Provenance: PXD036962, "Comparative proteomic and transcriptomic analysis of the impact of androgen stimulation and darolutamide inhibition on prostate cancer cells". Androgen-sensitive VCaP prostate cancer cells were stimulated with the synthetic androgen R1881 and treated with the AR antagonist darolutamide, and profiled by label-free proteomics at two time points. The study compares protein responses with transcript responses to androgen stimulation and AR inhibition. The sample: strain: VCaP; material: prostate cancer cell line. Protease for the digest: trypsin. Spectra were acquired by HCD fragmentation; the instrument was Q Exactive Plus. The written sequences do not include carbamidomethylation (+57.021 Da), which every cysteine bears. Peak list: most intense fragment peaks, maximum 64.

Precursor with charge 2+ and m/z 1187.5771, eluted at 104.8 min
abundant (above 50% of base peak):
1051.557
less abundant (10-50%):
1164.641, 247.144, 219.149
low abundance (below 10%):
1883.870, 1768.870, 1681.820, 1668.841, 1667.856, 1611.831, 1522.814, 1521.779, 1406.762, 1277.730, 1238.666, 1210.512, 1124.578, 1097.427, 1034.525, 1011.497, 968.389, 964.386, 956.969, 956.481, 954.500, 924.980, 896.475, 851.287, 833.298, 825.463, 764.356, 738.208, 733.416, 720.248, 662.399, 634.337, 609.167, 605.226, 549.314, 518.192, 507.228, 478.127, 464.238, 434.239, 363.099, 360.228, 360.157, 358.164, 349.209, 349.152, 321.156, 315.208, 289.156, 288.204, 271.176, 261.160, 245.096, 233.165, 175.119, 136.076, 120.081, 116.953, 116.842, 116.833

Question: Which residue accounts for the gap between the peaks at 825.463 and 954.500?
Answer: The gap equals 129.037 and corresponds to glutamate (E), which has a residue mass of 129.043.

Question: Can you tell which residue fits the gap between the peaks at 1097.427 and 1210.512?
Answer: The peaks are 113.085 apart, matching leucine or isoleucine (L/I) with residue mass 113.084.

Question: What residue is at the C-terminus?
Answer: Arginine (R)

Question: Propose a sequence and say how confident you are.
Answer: VFIMDSCDELIPEYLNFIR
Probability: 0.99

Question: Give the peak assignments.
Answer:
mz,ion
120.081,Imm-F
136.076,Imm-Y
175.119,y1
219.149,a2
233.165,internal-FI-28
247.144,b2
261.160,internal-FI
271.176,y2-17
288.204,y2
358.164,internal-DEL
360.157,internal-IMD
360.228,b3
363.099,internal-DSC
478.127,internal-DSCD
507.228,internal-FIMD
518.192,internal-CDEL
549.314,y4
662.399,y5
764.356,internal-PEYLNF
825.463,y6
954.500,y7
968.389,b8
1034.525,y8-17
1051.557,y8
1097.427,b9
1164.641,y9
1210.512,b10
1277.730,y10
1406.762,y11
1681.820,y13
1768.870,y14
1883.870,y15

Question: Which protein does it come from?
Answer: Heat shock protein HSP 90-beta (HSP90AB1, P08238), residues 360 to 378.

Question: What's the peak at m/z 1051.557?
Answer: The annotation at m/z 1051.557 is y8, which stands for the last 8 residues (PEYLNFIR), charge 1+.

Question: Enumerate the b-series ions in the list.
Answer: b2, b3, b8, b9 and b10.

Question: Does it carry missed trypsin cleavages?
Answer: None were missed.